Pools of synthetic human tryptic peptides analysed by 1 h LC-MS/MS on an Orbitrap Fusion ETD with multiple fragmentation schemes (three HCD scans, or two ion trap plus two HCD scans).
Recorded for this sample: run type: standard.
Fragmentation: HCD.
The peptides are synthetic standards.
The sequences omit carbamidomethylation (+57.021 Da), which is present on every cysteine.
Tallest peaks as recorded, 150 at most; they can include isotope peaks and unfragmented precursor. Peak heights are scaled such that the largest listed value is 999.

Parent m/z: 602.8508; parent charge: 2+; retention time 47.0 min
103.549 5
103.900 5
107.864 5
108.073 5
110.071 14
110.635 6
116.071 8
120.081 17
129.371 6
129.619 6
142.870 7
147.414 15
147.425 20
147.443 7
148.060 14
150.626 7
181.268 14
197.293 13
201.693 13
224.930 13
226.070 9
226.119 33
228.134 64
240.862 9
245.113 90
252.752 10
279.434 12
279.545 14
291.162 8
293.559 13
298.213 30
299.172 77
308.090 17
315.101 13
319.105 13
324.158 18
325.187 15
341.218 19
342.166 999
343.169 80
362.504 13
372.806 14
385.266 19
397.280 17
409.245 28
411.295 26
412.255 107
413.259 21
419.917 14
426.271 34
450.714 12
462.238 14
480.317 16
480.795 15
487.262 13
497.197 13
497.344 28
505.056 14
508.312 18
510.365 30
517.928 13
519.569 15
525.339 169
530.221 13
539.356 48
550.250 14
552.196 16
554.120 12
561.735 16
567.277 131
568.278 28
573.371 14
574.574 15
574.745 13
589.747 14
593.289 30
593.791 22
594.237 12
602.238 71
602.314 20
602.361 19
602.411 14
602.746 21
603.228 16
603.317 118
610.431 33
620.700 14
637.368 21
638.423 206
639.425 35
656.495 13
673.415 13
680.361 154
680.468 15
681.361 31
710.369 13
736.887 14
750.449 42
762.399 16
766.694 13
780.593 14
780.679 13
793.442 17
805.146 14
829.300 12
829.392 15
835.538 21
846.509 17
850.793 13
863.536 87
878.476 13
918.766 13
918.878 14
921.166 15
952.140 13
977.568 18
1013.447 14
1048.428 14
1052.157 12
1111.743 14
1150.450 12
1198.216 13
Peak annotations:
  148.06 y1 +E
  245.11 y2 +P
  342.17 y3 +P
  567.28 y5 +PQ
  680.36 y6 +L
  793.44 y7 +L
  977.57 y9 +AI
  228.13 b2 +VQ
  299.17 b3 +A
  412.26 b4 +I
  525.34 b5 +L
  638.42 b6 +L
  863.54 b8 +PQ
  324.16 y3-H2O
  550.25 y5-NH3
  508.31 b5-NH3
  846.51 b8-NH3
  497.34 a5
  610.43 a6
  835.54 a8
  226.12 internal PQ
  298.21 internal AIL
  411.30 internal AILL
  426.27 internal QAIL
  343.17 y3 isotope
  413.26 b4 isotope
  568.28 y5 isotope
  639.43 b6 isotope
  681.36 y6 isotope
Putative peptide: VQAILLPQPPE - 0.99
Explained intensity: 63%
Bonds covered: 8 of 10
Residues the ladder does not order: V1-Q2, P7-Q8